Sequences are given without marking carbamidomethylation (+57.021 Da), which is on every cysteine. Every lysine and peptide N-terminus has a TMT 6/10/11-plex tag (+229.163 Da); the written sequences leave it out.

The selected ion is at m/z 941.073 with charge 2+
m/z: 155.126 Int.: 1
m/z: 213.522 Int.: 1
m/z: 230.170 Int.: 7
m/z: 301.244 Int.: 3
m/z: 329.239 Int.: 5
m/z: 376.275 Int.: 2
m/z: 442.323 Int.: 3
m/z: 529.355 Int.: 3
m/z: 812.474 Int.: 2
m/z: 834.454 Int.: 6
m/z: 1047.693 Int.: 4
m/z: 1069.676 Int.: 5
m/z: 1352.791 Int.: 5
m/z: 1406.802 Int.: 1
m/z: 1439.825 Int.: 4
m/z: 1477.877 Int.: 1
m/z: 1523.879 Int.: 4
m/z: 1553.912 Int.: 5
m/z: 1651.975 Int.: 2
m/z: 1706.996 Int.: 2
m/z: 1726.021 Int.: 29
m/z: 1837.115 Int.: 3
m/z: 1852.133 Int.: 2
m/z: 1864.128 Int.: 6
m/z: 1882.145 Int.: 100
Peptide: VLSPADKTNVK + a sodium ion in place of a proton (+21.982 Da) (site open)
Conf.: 90%
Protein match: Hemoglobin subunit alpha (HBA1, P69905)
Protein positions: 2-12
Protein's organism: Homo sapiens
Ions assigned:
- 230.170: tag ion
- 834.454: b6
- 1352.791: y8
- 329.239: b1
- 1047.693: y5
- 1439.825: y9
- 442.323: b2
- 529.355: b3
- 301.244: a1
- 376.275: y1
- 1406.802: b9

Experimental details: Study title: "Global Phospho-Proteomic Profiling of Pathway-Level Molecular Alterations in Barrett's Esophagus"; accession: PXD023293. Sample source (organism): Homo sapiens. Recorded for this sample: material: esophageal biopsy; multiplexed: Barrett's esophagus, paired adjacent normal and non-Barrett's control biopsies. The protease here was trypsin. The measurements were made on Q Exactive HF-X. The software merged each recognised isotope cluster into one peak at charge 1.